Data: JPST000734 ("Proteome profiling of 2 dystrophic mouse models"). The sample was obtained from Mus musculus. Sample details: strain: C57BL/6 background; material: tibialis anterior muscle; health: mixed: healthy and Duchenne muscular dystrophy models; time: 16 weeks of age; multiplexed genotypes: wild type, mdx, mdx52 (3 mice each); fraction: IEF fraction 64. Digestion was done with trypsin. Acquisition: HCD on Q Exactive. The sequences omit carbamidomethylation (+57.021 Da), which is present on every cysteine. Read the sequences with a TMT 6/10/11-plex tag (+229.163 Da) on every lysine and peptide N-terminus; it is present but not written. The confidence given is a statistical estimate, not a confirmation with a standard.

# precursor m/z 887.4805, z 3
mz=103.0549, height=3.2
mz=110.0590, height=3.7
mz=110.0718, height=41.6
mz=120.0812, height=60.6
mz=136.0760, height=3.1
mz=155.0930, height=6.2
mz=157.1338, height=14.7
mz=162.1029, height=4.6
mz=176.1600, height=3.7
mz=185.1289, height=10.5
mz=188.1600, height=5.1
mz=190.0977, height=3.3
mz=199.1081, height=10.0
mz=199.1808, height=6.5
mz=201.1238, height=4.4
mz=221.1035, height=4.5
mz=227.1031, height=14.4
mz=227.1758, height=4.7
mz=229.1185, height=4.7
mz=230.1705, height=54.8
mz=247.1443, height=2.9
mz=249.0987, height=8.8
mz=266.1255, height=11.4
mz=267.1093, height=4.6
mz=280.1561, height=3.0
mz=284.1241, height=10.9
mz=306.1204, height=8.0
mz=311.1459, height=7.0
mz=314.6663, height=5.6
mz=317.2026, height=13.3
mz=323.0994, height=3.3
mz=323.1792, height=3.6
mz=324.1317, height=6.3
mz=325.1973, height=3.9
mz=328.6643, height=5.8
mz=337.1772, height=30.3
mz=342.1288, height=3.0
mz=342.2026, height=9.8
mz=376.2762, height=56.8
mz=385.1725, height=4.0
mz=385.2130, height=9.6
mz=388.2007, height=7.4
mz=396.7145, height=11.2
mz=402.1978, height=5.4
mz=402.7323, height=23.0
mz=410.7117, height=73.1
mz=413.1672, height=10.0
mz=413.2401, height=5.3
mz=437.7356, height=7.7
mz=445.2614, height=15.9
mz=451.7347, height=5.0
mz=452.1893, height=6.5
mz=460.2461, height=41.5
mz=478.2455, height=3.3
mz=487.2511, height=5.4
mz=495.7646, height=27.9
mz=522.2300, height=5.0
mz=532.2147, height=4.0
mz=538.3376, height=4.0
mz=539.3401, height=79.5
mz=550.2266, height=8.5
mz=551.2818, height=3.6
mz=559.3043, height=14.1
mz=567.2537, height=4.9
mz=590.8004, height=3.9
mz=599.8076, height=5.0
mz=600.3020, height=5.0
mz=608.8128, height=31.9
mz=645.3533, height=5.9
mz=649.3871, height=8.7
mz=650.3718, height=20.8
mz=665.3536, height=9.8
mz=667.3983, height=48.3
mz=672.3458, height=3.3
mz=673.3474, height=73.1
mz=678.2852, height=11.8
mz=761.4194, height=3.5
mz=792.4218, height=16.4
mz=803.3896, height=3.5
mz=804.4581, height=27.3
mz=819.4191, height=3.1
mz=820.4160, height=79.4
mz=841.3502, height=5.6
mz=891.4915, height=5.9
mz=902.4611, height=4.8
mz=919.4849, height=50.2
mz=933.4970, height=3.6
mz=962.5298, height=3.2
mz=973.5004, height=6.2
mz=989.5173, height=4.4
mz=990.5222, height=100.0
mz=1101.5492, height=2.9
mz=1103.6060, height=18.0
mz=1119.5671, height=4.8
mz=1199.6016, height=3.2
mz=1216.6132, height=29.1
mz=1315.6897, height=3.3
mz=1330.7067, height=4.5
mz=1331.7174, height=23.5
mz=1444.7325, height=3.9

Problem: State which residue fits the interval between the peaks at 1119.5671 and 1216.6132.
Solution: The residue matching the gap of 97.0461 is proline (P), residue mass 97.0528.

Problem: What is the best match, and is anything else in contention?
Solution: SQNNFVAILDLPEGEHQYK
Probability: 0.99

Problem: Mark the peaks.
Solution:
imm H	110.0718
imm F	120.0812
imm Y	136.0760
internal AI-CO	157.1338
internal AI	185.1289
internal PE-CO	199.1081
internal IL-CO	199.1808
internal LD-CO	201.1238
internal PE	227.1031
internal IL	227.1758
internal LD	229.1185
whole tag	230.1705
internal FV	247.1443
internal EH-H2O	249.0987
internal HQ	266.1255
internal EH	267.1093
internal PEG	284.1241
internal GEH-H2O	306.1204
b1	317.2026
internal GEH	324.1317
internal ILD	342.2026
y1	376.2762
y4²⁺	402.7323
internal PEGE	413.1672
internal AILD	413.2401
b2	445.2614
internal GEHQ	452.1893
y6-NH3²⁺	487.2511
y6²⁺	495.7646
y2	539.3401
internal PEGEH	550.2266
y7-H2O²⁺	551.2818
b3	559.3043
y8-H2O²⁺	599.8076
y8-NH3²⁺	600.3020
y8²⁺	608.8128
a4	645.3533
y3-H2O	649.3871
y3-NH3	650.3718
y9²⁺	665.3536
y3	667.3983
b4	673.3474
internal PEGEHQ	678.2852
a5	792.4218
b5-NH3	803.3896
y4	804.4581
b5	820.4160
a6	891.4915
b6-NH3	902.4611
b6	919.4849
y5	933.4970
a7	962.5298
b7-NH3	973.5004
b7	990.5222
y7-H2O	1101.5492
b8	1103.6060
y7	1119.5671
y8-NH3	1199.6016
y8	1216.6132
parent²⁺	1330.7067
b10	1331.7174
y10	1444.7325

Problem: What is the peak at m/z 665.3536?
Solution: At m/z 665.3536 the ion is y9²⁺, which denotes the last 9 residues (LPEGEHQYK), charge 2+.